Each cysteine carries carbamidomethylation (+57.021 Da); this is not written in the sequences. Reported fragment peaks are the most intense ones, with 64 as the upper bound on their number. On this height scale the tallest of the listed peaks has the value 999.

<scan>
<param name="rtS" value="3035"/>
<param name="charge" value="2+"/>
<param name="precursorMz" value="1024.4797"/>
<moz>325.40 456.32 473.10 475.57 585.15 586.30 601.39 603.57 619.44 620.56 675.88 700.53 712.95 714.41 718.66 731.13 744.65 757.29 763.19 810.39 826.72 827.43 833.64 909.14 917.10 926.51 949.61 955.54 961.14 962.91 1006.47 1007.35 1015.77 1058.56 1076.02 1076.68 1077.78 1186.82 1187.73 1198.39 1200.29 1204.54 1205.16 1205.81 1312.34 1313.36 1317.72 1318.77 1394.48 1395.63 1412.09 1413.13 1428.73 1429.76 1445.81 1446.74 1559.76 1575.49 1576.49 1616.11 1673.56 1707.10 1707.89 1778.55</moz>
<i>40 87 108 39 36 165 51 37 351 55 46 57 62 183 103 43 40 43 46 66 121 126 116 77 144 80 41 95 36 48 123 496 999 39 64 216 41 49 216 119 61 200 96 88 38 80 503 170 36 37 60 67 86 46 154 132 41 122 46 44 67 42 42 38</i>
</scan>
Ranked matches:
1. QSCGGLQLQNEDVYMATK[Label:13C(6)] (firm)
Modifications: a heavy SILAC label on K18
Theoretical neutral mass: 2046.9446 Da
Matched intensity: 64%
Bond coverage: 10 of 17
Protein match: Mitochondrial 10-formyltetrahydrofolate dehydrogenase (Aldh1l2, Q8K009)
Observed mass: 2046.945 Da
Order not shown by the fragments: Q1-S2, C3-L6, N10-E11, A16-K18
Peak annotations: 325.40 y3, 456.32 y4, 473.10 b5-NH3, 585.15 b6-H2O, 586.30 b6-NH3, 601.39 y5-H2O, 619.44 y5, 620.56 y5 13C, 700.53 y6-H2O, 714.41 b7-NH3, 718.66 y6, 826.72 b8-H2O, 827.43 b8-NH3, 833.64 y7, 917.10 y16++, 955.54 b9-NH3, 1015.77 precursor-H2O++, 1076.68 y9, 1077.78 y9 13C, 1186.82 y10-H2O, 1187.73 y10-NH3 or a11, 1204.54 y10, 1317.72 y11, 1318.77 y11 13C, 1428.73 y12-NH3, 1445.81 y12, 1446.74 y12 13C

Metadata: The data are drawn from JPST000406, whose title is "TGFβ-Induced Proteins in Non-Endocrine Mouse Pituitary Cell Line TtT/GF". Sample species: Mus musculus. The sample: strain: TtT/GF; material: cultured cells; silac mix: vehicle (light) and TGFβ (heavy); fraction: fraction 4. enzyme=trypsin. Recorded on LTQ Orbitrap. MS2 resolution: low (0.5 m/z tolerance).